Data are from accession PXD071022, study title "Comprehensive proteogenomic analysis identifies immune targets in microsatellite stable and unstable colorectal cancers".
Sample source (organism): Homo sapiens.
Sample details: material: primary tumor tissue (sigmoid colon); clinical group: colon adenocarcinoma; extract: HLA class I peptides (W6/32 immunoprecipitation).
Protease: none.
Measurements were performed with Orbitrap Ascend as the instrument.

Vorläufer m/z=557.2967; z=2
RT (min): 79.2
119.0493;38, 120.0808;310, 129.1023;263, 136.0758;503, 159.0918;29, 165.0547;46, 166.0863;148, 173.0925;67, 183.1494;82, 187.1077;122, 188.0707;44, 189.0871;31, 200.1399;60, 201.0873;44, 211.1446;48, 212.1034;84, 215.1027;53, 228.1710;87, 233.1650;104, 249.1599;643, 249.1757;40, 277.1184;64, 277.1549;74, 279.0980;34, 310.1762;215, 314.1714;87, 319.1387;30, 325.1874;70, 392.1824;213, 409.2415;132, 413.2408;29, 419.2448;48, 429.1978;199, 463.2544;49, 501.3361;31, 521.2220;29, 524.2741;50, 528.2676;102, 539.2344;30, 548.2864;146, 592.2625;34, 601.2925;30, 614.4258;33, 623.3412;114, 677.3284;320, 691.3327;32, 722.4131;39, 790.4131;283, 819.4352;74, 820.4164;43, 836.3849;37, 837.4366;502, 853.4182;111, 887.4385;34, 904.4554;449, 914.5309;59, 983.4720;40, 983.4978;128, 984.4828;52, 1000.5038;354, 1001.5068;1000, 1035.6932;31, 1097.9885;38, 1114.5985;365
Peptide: LYDVVDVKY
Estimated probability: 99%
Modified residues: none
Monoisotopic mass: 1112.5754 Da
Precursor mass error: +3.1 ppm
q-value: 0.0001
From protein: Ganglioside-induced differentiation-associated protein 2 (GDAP2, Q9NXN4)
Taxon: Homo sapiens
What each peak is: y2 (310.1762), y3 (409.2415), y4 (524.2741), y5 (623.3412), y6 (722.4131), y7 (837.4366), y8 (1000.5038), b2 (277.1549), b3 (392.1824), y7-H2O (819.4352), y7-NH3 (820.4164), y8-NH3 (983.4720), a2 (249.1599), precursor-H2O 2+ (548.2864), int. DVV (314.1714), int. VVDV (413.2408), int. DVVD (429.1978), Imm-Y (136.0758)